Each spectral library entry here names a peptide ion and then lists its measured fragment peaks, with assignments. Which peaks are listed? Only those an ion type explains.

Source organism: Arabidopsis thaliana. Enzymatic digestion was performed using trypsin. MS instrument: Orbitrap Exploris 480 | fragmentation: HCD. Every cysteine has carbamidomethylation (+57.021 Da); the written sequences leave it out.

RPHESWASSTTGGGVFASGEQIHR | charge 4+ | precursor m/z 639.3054
120.082, 924 = immonium F
159.093, 625 = immonium W
175.121, 758 = y1
254.163, 459 = b2
312.179, 348 = y2
388.190, 238 = b6-H2O++
397.191, 497 = b6++
413.713, 270 = y7++
423.706, 342 = b7-H2O++
432.711, 332 = b7++
449.240, 202 = y8++
467.221, 403 = b8-H2O++
476.226, 344 = b8++
522.768, 256 = y9++
553.330, 262 = y4
561.261, 227 = b10-H2O++
607.300, 533 = b5
657.838, 369 = y13++
706.325, 333 = b14++
708.363, 222 = y14++
739.393, 585 = y6
826.418, 998 = y7
837.414, 211 = y17-NH3++
864.429, 464 = b7
897.459, 1000 = y8
951.453, 236 = b8
1027.513, 218 = y9-NH3
1044.532, 843 = y9
Estimated probability: 0.90

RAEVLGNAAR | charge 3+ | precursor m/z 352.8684
158.094, 82 = y1-NH3
172.073, 75 = int(GN)
175.120, 257 = y1
243.111, 65 = int(GNA)
246.158, 126 = y2
317.196, 145 = y3
329.196, 68 = a3
357.190, 799 = b3
414.213, 78 = y4-NH3
428.263, 303 = a4
431.236, 161 = y4
456.259, 1000 = b4
471.232, 218 = y5-NH3
488.259, 796 = y5
569.345, 73 = b5
601.344, 70 = y6
626.366, 79 = b6
Estimated probability: 0.99

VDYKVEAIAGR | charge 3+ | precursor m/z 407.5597
136.077, 989 = immonium Y
175.120, 558 = y1
187.109, 187 = a2
303.179, 513 = y3
416.266, 308 = y4
422.254, 217 = y8++
487.301, 312 = y5
506.264, 225 = b4
616.346, 731 = y6
715.408, 1000 = y7
Estimated probability: 0.99

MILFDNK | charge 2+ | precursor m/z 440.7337
120.081, 85 = immonium F
129.103, 164 = y1-H2O
147.113, 62 = y1
199.182, 37 = int(IL-CO)
217.138, 1000 = a2
227.175, 27 = int(IL)
244.131, 55 = y2-NH3
245.133, 163 = b2
261.158, 336 = y2
359.159, 32 = y3-NH3
376.187, 217 = y3
505.236, 44 = y4-H2O
523.251, 182 = y4
619.312, 32 = y5-NH3
636.337, 325 = y5
749.425, 73 = y6
Estimated probability: 0.99